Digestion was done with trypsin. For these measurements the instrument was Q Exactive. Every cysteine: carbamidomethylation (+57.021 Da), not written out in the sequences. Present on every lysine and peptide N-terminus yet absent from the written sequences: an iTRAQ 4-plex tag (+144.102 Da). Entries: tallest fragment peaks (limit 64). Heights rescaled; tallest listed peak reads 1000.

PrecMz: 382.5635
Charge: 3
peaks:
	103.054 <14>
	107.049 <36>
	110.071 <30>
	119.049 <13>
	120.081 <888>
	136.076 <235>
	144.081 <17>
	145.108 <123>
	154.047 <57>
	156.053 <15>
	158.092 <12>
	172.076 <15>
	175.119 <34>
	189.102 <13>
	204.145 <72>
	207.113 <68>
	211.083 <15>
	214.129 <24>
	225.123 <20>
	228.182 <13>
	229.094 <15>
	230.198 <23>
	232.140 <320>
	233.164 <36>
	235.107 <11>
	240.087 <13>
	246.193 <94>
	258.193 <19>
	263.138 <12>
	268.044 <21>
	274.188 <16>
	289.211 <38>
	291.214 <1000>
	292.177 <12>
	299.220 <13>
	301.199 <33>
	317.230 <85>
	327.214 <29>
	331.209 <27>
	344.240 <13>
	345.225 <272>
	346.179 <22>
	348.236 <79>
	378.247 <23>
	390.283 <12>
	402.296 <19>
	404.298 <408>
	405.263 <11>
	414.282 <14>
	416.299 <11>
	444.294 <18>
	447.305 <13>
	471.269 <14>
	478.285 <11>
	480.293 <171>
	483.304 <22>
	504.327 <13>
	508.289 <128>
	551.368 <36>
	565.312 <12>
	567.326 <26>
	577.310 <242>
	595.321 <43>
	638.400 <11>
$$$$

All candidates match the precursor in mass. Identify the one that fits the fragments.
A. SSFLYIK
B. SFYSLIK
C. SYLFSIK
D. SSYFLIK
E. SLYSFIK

Candidate E: SLYSFIK.

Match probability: 99%
Annotation:
ion	m/z
y1	291.214
y2	404.298
y3	551.368
y4	638.400
b1	232.140
b2	345.225
b3	508.289
b4	595.321
y1-17	274.188
b2-18	327.214
b4-18	577.310
a1	204.145
a2	317.230
a3	480.293
a4	567.326
int. SF-28	207.113
int. SF	235.107
imm(F)	120.081
imm(Y)	136.076
cleaved tag	145.108